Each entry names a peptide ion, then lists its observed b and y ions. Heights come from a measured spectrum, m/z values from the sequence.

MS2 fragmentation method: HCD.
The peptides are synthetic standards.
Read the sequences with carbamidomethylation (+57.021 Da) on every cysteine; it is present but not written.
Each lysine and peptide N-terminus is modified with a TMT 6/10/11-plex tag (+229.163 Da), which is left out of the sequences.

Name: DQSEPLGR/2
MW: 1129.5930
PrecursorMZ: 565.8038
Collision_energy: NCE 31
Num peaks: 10
175.119 21 y1
345.197 29 b1
442.277 71 y4
473.256 7 b2
560.288 7 b3
658.352 7 y6
689.330 100 b4
786.410 29 y7
899.467 14 b6
956.489 14 b7

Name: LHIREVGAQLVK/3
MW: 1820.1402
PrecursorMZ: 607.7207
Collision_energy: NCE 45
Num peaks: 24
240.660 5 b2^2
343.254 43 b1
375.253 10 b4^2
376.276 100 y1
439.774 7 b5^2
475.344 44 y2
480.313 63 b2
517.819 9 b7^2
553.338 12 b8^2
588.428 21 y3
593.397 15 b3
617.367 41 b9^2
671.424 3 y10^2
673.909 6 b10^2
716.487 6 y4
723.443 5 b11^2
739.954 5 y11^2
749.498 3 b4
844.545 8 y6
943.614 3 y7
1034.631 5 b7
1072.656 5 y8
1105.668 10 b8
1233.727 9 b9

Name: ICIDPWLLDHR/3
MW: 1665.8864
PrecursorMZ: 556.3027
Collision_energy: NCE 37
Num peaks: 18
156.593 2 y2^2
175.119 19 y1
270.648 2 y4^2
312.178 100 y2
327.190 2 y5^2
343.254 17 b1
420.230 2 y6^2
427.205 10 y3
468.756 4 y7^2
503.285 49 b2
540.289 28 y4
616.369 15 b3
653.373 41 y5
731.396 92 b4
828.449 15 b5
839.452 16 y6
936.505 16 y7
1014.528 8 b6

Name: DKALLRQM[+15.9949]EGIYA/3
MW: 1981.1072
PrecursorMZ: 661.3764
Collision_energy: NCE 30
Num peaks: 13
253.118 100 y2
345.197 11 b1
351.731 7 b2^2
387.250 6 b3^2
443.792 8 b4^2
500.334 6 b5^2
578.384 6 b6^2
642.414 2 b7^2
715.931 1 b8^2
780.453 3 b9^2
808.963 21 b10^2
865.505 39 b11^2
947.037 3 b12^2

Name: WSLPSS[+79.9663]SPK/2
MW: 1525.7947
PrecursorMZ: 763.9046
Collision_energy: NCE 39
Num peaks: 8
376.276 26 y1
416.250 48 b1
473.328 65 y2
503.282 100 b2
560.361 17 y3
616.366 66 b3
713.418 3 b4
800.450 6 b5

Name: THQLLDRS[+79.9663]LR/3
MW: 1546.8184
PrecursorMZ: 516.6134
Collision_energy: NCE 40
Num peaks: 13
175.119 62 y1
234.642 11 b2^2
288.203 39 y2
298.671 100 b3^2
331.218 28 b1
355.213 23 b4^2
411.755 2 b5^2
468.277 84 b2
547.319 10 b7^2
596.335 33 b3
709.419 13 b4
822.503 4 b5
937.530 17 b6

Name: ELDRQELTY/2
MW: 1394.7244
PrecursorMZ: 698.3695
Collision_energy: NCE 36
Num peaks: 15
182.081 26 y1
283.129 37 y2
359.213 39 b1
372.216 34 b4^2
436.245 8 b5^2
472.297 24 b2
500.767 63 b6^2
557.309 18 b7^2
587.324 100 b3
607.833 18 b8^2
743.425 22 b4
809.415 56 y6
924.442 8 y7
1000.526 16 b6
1037.526 28 y8

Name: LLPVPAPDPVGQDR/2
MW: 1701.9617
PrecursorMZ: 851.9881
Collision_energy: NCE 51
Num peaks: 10
175.119 46 y1
290.146 5 y2
343.254 100 b1
418.204 2 y3
456.338 36 b2
475.226 7 y4
553.391 4 b3
574.294 3 y5
652.460 5 b4
671.347 38 y6